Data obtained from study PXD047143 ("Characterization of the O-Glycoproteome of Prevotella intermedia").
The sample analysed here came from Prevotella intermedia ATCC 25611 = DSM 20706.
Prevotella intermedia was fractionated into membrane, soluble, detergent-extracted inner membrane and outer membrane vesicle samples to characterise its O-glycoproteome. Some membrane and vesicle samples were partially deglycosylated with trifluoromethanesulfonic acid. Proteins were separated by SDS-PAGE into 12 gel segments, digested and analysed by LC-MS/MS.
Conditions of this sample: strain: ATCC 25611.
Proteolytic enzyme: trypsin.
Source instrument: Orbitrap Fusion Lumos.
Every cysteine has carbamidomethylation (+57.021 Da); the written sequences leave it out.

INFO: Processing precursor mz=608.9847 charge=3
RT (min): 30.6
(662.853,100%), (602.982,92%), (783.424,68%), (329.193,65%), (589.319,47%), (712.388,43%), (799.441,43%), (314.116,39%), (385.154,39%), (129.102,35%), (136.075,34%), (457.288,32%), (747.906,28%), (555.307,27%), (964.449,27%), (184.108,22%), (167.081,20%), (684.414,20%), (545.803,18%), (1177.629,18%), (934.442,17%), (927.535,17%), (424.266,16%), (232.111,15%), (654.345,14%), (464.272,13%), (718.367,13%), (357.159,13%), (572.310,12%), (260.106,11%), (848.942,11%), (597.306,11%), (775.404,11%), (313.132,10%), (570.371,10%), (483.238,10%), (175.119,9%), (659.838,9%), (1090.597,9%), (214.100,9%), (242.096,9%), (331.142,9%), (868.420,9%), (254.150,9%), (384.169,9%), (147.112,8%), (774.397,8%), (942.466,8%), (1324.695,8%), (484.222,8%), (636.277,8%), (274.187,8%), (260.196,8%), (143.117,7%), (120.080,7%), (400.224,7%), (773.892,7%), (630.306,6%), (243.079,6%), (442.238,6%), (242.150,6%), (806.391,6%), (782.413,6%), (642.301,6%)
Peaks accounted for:
immonium F	120.080
immonium Y	136.075
y1	175.119
a2	232.111
b2-H2O	242.096
AAV internal	242.150
b2-NH3	243.079
b2	260.106
b3-H2O	313.132
b3-NH3	314.116
y3	329.193
b3	331.142
b4-H2O	384.169
b4-NH3	385.154
y7 2+	400.224
y4	457.288
y8 2+	464.272
b5-H2O	483.238
b5-NH3	484.222
y9 2+	545.803
y5	570.371
y10 2+	589.319
parent-H2O 3+	602.982
b6-H2O	630.306
y11-NH3 2+	654.345
y11 2+	662.853
y6	684.414
y12 2+	712.388
y13 2+	747.906
y7-NH3	782.413
y14 2+	783.424
y7	799.441
y15 2+	848.942
y8	927.535
y9	1090.597
y10	1177.629
y11	1324.695
Assignment: QMAAVFSYKDNIKPGR - confident
Molecular formula: C81H129N23O23S; Mass error: -1.6 ppm; Bonds covered: 14 of 15; Protein match: Endolytic murein transglycosylase (mltG, A0A2G8ICC4); Location: 74-89
Likely also present: RPGLMYTDLVM(ox)KDM(ox)NDKEIK (4+), giving y1 147.112, y2 260.196, b4 424.266, b5 555.307, b6 718.367, b8 934.442